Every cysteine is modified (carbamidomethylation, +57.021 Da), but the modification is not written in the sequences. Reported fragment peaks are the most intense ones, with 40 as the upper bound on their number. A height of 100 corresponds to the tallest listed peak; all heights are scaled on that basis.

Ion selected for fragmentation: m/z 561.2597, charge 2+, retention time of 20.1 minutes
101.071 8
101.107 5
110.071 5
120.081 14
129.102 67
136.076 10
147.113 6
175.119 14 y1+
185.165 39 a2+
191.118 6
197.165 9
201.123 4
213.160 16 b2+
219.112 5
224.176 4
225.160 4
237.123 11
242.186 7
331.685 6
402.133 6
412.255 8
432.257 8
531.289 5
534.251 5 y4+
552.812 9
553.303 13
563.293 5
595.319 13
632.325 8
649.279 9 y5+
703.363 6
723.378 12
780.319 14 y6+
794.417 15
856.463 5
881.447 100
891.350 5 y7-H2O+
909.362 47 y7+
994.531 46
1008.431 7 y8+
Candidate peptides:
1. LVEMDETER - 0.99
Modified residues: none; Monoisotopic mass: 1120.5070 Da; Precursor error: -2.0 ppm; Explained intensity: 27%; Bond coverage: 6 of 8; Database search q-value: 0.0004; Protein match: Phosphate ABC transporter ATP-binding protein (pstB, A0A2A2UNC4); Protein's organism: Streptomyces albidoflavus; Precursor neutral mass: 1120.505 Da; Stretches of unproven order: E6-E8

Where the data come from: Proteins were digested with trypsin. The instrument in this experiment was Orbitrap Exploris 480; ions were fragmented by HCD.